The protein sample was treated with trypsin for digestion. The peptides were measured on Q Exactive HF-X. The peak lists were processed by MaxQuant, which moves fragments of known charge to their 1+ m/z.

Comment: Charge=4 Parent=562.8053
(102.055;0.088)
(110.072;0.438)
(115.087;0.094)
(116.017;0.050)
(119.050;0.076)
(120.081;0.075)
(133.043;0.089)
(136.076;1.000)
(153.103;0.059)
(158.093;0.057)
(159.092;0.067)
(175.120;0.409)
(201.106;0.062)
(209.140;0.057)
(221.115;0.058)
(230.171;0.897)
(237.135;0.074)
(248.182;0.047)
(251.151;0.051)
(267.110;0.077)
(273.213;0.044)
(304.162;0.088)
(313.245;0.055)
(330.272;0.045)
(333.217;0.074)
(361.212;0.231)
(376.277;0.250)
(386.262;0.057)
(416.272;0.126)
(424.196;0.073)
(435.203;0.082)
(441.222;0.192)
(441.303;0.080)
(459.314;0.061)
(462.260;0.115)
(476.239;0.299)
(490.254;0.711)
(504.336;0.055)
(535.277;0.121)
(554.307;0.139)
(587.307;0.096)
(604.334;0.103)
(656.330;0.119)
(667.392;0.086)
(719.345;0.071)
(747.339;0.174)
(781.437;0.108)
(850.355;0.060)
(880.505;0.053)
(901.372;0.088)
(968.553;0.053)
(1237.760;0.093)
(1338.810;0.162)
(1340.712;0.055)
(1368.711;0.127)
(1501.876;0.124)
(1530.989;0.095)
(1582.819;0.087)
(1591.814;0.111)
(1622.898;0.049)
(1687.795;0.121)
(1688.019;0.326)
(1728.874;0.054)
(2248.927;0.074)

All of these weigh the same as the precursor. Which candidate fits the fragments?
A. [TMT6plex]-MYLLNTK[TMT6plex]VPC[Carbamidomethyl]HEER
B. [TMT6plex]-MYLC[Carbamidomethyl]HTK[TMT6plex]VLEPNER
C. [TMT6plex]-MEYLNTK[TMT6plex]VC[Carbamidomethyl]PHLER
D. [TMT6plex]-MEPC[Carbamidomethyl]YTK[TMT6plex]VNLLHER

D, sequence [TMT6plex]-MEPC[Carbamidomethyl]YTK[TMT6plex]VNLLHER. Ion types: b and y; matched: 3 for A, 3 for B, 5 for C and 16 for D.

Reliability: 0.99
Interpreted peaks: 102.055 -> imm E; 110.072 -> imm H; 133.043 -> imm C(cam); 136.076 -> imm Y; 158.093 -> y1-NH3; 175.120 -> y1; 221.115 -> y3^2+; 230.171 -> tag ion; 251.151 -> int LH; 267.110 -> int HE; 304.162 -> y2; 333.217 -> a1; 361.212 -> b1; 424.196 -> y3-NH3; 441.222 -> y3; 441.303 -> int TK[TMT6plex]-H2O; 459.314 -> int TK[TMT6plex]; 462.260 -> a2; 490.254 -> b2; 554.307 -> y4; 587.307 -> b3; 667.392 -> y5; 719.345 -> a4; 747.339 -> b4; 781.437 -> y6; 880.505 -> y7; 1237.760 -> y8; 1338.810 -> y9; 1340.712 -> a7; 1368.711 -> b7; 1501.876 -> y10